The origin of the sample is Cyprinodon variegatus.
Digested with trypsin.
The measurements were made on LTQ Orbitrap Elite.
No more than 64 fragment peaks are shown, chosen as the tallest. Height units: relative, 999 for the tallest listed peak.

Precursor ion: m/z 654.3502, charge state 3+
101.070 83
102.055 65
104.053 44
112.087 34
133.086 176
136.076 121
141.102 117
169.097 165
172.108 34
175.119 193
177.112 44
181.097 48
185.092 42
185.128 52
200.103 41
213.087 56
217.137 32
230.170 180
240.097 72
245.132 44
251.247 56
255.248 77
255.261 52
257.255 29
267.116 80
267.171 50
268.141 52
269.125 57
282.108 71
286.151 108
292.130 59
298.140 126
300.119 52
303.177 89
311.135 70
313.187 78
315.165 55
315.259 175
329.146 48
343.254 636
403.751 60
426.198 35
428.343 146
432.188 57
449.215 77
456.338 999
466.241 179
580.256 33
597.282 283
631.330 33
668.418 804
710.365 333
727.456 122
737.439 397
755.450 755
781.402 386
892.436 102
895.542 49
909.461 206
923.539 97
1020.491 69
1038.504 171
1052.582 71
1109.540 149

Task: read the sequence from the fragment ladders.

From precursor m/z 654.3502 and charge 3+, the neutral mass comes to 1960.029 Da.

The y series goes from the C-terminus, and its starting value is water plus a proton (19.018):
y1 175.119: +156.101 = R
y2 303.177: +128.058 = Q
y3 466.241: +163.064 = Y
y4 597.282: +131.041 = M
y5 710.365: +113.083 = L/I
y6 781.402: +71.037 = A
y7 909.461: +128.059 = Q
y8 1038.504: +129.043 = E
y9 1109.540: +71.036 = A
Beyond the last y ion, up to the whole peptide (MH+): 851.50 = an open gap

b series, reading in from the N-terminus, initial value a proton (1.007):
b1 343.254: +342.247 = L/I with the terminal +229.16
b2 456.338: +113.084 = L/I
b4 668.418: +212.080 = a gap, perhaps D + P
b5 755.450: +87.032 = S
b7 923.539: +168.089 = a gap, perhaps A + P
b8 1052.582: +129.043 = E

The complement of y 1109.540 lies 97.05 from b 755.450: P

From these steps alone: [TMT6plex]-LL<gap 212.080>SPAEQALMYQR. L stands for leucine or isoleucine, which have the same mass.

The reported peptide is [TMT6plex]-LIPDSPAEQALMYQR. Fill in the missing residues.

212.080: PD, 212.080 by calculation
The whole peptide comes to 1960.029 Da, against 1960.029 measured.

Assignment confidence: 0.99
Ions assigned: 101.070 imm Q | 102.055 imm E | 104.053 imm M | 112.087 imm R-NH3 | 136.076 imm Y | 141.102 internal PA-CO | 169.097 internal PA | 172.108 internal QA-CO | 175.119 y1 | 185.092 internal SP | 185.128 internal AL | 200.103 internal QA | 213.087 internal PD | 217.137 internal LM-CO | 230.170 cleaved tag | 245.132 internal LM | 282.108 internal PDS-H2O | 286.151 y2-NH3 | 292.130 internal YQ | 298.140 internal PAE | 300.119 internal PDS | 303.177 y2 | 311.135 internal AEQ-H2O | 313.187 internal QAL | 315.259 a1 | 329.146 internal AEQ | 343.254 b1 | 426.198 internal PAEQ | 428.343 a2 | 449.215 y3-NH3 | 456.338 b2 | 466.241 y3 | 580.256 y4-NH3 | 597.282 y4 | 668.418 b4 | 710.365 y5 | 727.456 a5 | 737.439 b5-H2O | 755.450 b5 | 781.402 y6 | 892.436 y7-NH3 | 895.542 a7 | 909.461 y7 | 923.539 b7 | 1020.491 y8-H2O | 1038.504 y8 | 1052.582 b8 | 1109.540 y9